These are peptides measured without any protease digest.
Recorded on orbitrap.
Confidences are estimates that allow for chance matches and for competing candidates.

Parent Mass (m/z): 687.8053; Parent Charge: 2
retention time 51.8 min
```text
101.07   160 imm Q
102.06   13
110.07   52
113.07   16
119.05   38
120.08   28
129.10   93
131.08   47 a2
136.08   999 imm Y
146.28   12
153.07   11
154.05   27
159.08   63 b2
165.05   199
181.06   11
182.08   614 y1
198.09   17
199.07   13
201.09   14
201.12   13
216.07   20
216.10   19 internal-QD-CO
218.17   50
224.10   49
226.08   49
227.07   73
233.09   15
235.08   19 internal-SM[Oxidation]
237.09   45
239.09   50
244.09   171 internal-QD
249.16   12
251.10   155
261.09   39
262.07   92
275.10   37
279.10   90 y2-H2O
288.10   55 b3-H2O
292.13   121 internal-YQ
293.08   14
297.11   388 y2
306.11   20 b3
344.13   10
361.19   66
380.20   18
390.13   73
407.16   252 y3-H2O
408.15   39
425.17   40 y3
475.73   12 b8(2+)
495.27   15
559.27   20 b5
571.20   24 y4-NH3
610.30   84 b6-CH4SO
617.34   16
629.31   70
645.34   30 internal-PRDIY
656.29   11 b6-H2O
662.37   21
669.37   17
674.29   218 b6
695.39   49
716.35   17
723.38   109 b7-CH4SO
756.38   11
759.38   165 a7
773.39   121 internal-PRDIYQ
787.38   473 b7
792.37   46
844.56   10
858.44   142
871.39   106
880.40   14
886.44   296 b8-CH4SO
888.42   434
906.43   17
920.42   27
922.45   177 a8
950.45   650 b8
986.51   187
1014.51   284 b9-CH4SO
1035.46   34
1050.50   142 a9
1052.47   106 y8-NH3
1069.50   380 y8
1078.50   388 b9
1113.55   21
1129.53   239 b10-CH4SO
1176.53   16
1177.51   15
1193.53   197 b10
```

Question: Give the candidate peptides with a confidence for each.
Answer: ASM[Oxidation]PRDIYQDY
ID confidence: confident

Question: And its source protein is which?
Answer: NF-kappa-B-repressing factor (NKRF, O15226), residues 90 to 100.

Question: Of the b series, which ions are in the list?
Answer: b2, b3, b5, b6, b7, b8, b9 and b10.